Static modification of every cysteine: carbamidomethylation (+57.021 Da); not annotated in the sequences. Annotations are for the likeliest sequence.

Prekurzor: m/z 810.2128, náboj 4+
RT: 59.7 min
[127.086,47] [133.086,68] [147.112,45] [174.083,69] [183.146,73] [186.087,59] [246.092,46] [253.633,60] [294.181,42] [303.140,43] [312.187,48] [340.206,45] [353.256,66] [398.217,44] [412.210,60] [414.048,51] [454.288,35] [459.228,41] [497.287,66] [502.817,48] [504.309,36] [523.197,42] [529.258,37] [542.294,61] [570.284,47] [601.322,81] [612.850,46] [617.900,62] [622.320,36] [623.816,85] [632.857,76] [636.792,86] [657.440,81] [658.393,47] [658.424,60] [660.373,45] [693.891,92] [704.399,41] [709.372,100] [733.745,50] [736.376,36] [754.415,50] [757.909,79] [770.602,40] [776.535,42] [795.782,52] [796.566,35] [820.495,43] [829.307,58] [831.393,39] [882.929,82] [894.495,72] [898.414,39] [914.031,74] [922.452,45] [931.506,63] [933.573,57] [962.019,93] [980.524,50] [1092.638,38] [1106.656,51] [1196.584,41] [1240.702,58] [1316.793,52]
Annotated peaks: none made
What it could be: no reliable match

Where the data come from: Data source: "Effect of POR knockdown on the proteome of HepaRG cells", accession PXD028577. Source organism: Homo sapiens. Proteolysis was carried out with trypsin. Spectra from 6550 iFunnel Q-TOF LC/MS.